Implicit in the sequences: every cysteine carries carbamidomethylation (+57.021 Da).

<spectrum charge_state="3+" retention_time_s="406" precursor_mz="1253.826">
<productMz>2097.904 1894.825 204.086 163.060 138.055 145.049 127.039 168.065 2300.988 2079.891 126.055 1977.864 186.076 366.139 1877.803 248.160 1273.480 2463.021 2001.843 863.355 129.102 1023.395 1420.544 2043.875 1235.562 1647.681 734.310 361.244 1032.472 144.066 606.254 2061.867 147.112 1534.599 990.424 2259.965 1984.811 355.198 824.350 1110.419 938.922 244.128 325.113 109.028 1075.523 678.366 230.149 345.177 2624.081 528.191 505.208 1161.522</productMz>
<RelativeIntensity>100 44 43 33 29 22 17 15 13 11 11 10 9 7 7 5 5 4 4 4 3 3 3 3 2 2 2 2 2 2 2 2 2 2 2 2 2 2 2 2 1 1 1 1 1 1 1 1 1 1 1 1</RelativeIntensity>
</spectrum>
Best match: KDTCTQECSYFN(+1864.63)ITK
Posterior probability: 0.90
Lower-ranked matches: n/a
Modified residues: an N-glycan of composition HexNAc2Hex9 on N12
Calculated mass: 3758.4579 Da
Intensity explained: 70%
Backbone bonds with an ion: 13 of 14
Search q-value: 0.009
Measured neutral mass: 3758.456 Da
Assigned peaks: 147.112: y1; 248.160: y2; 361.244: y3; 1032.472: y8; 1161.522: y9; 244.128: b2; 345.177: b3; 505.208: b4; 606.254: b5; 734.310: b6; 863.355: b7; 1023.395: b8; 1110.419: b9; 1273.480: b10; 1420.544: b11; 1534.599: b12; 1647.681: b13; 824.350: b13++; 129.102: y1-H2O; 230.149: y2-H2O; 138.055: HexNAc fragment oxonium; 144.066: HexNAc fragment oxonium; 168.065: HexNAc-2H2O oxonium; 186.076: HexNAc-H2O oxonium; 204.086: HexNAc oxonium; 366.139: HexHexNAc oxonium; 528.191: Hex2HexNAc oxonium; 1894.825: Y0; 2097.904: Y1; 2300.988: Y2; 2463.021: Y3

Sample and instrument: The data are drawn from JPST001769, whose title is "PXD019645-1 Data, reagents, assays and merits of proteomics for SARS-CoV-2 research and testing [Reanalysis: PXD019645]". The proteins underwent trypsin digestion. The instrument was Orbitrap Fusion Lumos.